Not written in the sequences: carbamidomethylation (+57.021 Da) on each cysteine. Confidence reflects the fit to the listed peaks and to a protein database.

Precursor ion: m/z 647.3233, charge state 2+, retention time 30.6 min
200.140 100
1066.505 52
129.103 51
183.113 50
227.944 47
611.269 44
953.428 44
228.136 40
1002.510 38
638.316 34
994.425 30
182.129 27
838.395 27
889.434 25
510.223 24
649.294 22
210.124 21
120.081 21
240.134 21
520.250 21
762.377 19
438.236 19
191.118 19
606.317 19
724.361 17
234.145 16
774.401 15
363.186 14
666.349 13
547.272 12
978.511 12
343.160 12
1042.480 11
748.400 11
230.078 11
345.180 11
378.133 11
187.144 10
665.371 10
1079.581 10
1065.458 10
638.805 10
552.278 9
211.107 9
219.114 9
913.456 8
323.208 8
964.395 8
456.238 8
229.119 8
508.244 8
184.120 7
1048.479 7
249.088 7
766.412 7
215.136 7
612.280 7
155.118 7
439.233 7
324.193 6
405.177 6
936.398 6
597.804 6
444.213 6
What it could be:
* QVLDNLTM(+15.99)EKS: 99%
Precursor mass error: +3.0 ppm; Intensity explained: 59%; Bond coverage: 8 of 10; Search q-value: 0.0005; Protein: Keratin, type I cytoskeletal 9 (KRT9, P35527); Residues: 262-272; Precursor neutral mass: 1292.632 Da; Cleavage: one end was not made by the enzyme; Residues whose order the peaks leave open: Q1-V2, K10-S11
Matched peaks:
| m/z | ion |
|---|---|
| 234.145 | y2 +KS |
| 363.186 | y3 +E |
| 510.223 | y4 +M(+15.99) |
| 611.269 | y5 +T |
| 724.361 | y6 +L |
| 838.395 | y7 +N |
| 953.428 | y8 +D |
| 1066.505 | y9 +L |
| 228.136 | b2 +QV |
| 456.238 | b4 +LD |
| 345.180 | y3-H2O |
| 547.272 | y5-CH4SO |
| 774.401 | y7-CH4SO |
| 936.398 | y8-NH3 |
| 1002.510 | y9-CH4SO |
| 1048.479 | y9-H2O |
| 210.124 | b2-H2O |
| 211.107 | b2-NH3 |
| 323.208 | b3-H2O |
| 324.193 | b3-NH3 |
| 438.236 | b4-H2O |
| 552.278 | b5-H2O |
| 665.371 | b6-H2O |
| 666.349 | b6-NH3 |
| 766.412 | b7-H2O |
| 913.456 | b8-H2O |
| 1042.480 | b9-H2O |
| 200.140 | a2 |
| 638.316 | p-H2O++ |
| 638.805 | p-NH3++ |
| 229.119 | int LD |
| 230.078 | int DN |
| 249.088 | int TM(+15.99) |
| 343.160 | int LDN |
| 378.133 | int TM(+15.99)E |
| 405.177 | int M(+15.99)EK |

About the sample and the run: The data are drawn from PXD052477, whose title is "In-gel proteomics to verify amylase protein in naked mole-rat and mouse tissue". The study covers Mus musculus and Heterocephalus glaber. Tissue homogenized in RIPA, SDS-PAGE, gel bands (22-65 kDa) excised, reduced, alkylated, trypsin digested, StageTip cleanup; nanoLC C18 on Orbitrap Exploris 480 with FAIMS (-40/-60 V), DDA top 12. Recorded for this sample: extract: in-gel tryptic digest. Proteins were digested with trypsin. Acquired on Orbitrap Exploris 480 with HCD.